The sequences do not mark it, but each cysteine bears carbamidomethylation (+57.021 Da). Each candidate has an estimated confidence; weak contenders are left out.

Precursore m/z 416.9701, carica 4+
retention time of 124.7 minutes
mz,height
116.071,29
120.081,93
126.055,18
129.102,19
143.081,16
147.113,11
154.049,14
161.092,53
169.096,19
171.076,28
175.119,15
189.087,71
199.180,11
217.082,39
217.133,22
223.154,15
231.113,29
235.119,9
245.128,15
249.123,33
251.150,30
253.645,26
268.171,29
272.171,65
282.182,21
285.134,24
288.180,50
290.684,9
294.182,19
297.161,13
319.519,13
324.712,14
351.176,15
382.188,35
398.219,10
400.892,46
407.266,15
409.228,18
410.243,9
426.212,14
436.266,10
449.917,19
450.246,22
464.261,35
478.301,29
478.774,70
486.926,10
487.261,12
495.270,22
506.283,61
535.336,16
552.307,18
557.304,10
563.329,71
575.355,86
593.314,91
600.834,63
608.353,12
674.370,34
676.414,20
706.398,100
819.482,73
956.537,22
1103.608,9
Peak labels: 120.081 (immonium F), 161.092 (a2), 171.076 (b2-H2O), 175.119 (y1), 189.087 (b2), 217.082 (internal SE), 223.154 (internal HL-CO), 235.119 (internal PH), 245.128 (y4-NH3++), 251.150 (internal HL), 253.645 (y4++), 272.171 (y2), 285.134 (internal FH), 297.161 (y5++), 319.519 (y8+++), 382.188 (internal PFH), 398.219 (internal FHL), 400.892 (y10+++), 409.228 (y3), 410.243 (y7++), 449.917 (y11+++), 478.774 (y8++), 495.270 (internal PFHL), 506.283 (y4), 552.307 (y9++), 593.314 (y5), 600.834 (y10++), 608.353 (internal PFHLI), 674.370 (y11++), 706.398 (y6), 819.482 (y7), 956.537 (y8), 1103.608 (y9)
Best hit: TSEFPFHLISPHPR
Chance of being right: 99%
Other contenders: none found
PTMs: none; Formula: C78H113N21O20; Calculated monoisotopic mass: 1663.8471 Da; Bond coverage: 12 of 13; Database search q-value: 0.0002; Measured neutral mass: 1663.851 Da; Stretches of unproven order: T1-S2

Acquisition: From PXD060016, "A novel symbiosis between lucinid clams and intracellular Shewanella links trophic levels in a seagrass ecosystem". Sample conditions: organism: Loripes orbiculatus with symbionts (Candidatus Thiodiazotropha taylori, Shewanella sp.); material: gill tissue; setting: intertidal seagrass sediment. The enzyme used for digestion was trypsin. The spectra come from Q Exactive HF, and fragmentation was by HCD.